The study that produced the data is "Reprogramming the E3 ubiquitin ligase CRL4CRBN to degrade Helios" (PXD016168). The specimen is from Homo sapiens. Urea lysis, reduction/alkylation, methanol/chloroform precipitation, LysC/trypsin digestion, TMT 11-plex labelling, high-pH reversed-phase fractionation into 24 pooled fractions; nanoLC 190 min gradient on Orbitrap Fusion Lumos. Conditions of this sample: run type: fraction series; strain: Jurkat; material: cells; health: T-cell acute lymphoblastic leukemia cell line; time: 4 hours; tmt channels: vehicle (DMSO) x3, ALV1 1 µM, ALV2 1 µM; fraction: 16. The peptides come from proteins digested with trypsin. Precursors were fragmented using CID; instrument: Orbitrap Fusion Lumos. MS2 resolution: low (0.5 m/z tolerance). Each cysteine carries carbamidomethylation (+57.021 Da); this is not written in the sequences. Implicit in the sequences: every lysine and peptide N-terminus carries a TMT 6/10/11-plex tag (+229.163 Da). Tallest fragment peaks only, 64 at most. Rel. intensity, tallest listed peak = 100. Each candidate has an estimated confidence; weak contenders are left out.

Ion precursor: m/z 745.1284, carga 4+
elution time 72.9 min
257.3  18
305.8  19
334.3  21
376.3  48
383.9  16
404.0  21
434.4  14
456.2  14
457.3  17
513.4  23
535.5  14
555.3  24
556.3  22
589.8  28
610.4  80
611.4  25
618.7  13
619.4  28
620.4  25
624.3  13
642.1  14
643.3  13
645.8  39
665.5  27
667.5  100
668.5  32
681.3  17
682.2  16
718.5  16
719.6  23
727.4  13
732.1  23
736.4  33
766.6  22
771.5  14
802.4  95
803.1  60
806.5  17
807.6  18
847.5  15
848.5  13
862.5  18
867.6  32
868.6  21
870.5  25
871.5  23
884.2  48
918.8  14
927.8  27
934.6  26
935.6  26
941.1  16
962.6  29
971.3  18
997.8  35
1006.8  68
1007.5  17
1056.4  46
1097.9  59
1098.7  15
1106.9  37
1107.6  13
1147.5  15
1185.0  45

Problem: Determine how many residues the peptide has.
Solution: Residue count: 22.

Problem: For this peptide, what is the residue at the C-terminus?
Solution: It is lysine (K).

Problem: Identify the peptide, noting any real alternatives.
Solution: QSRPCMEENELYSSAVTVGPHK (confidence 99%)

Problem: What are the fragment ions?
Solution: 257.3 is y2++, 305.8 is y3++, 334.3 is y4++, 376.3 is y1, 383.9 is y5++, 434.4 is y6++, 513.4 is y2, 610.4 is y3, 611.4 is y3 13C, 624.3 is b8++, 667.5 is y4, 668.5 is y4 13C, 766.6 is y5, 802.4 is b11++, 867.6 is y6, 868.6 is y6 13C, 884.2 is b12++, 927.8 is b13++, 971.3 is b14++, 1006.8 is b15++, 1056.4 is b16++, 1106.9 is b17++, 1185.0 is b19++

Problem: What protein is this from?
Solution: Docking protein 2 (DOK2, O60496), residues 128 to 149.

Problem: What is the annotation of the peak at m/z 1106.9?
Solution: The ion b17++ accounts for m/z 1106.9: the first 17 residues (QSRPCMEENELYSSAVT), charge 2+.

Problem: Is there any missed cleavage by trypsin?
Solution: No missed sites.